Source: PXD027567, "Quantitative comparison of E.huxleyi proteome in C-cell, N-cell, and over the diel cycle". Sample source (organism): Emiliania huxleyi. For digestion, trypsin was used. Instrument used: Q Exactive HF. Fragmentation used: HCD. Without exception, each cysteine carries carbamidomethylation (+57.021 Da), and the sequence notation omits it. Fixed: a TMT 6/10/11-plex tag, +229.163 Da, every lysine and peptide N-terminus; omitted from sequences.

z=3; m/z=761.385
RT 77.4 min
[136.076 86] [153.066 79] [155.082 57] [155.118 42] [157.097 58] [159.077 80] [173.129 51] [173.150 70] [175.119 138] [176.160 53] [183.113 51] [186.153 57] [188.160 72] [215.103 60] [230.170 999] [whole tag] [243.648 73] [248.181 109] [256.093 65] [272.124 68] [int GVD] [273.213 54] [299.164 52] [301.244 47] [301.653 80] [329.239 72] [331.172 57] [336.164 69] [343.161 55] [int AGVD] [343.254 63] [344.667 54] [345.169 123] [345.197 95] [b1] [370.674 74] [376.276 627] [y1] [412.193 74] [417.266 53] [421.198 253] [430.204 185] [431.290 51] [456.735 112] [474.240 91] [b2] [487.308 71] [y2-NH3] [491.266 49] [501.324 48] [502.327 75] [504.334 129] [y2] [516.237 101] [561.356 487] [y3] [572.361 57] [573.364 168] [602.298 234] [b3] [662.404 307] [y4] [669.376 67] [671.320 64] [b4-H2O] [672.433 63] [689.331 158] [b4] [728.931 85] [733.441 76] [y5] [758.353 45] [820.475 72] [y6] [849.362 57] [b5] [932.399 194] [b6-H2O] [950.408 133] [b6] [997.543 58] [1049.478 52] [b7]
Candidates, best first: {"DEQSCTVAGVDASATGQK": "very strong, 99%"}
Share of listed intensity explained: 53%
Precursor neutral mass: 2281.133 Da
Specificity: one end was not made by the enzyme
Order not shown by the fragments: A8-A12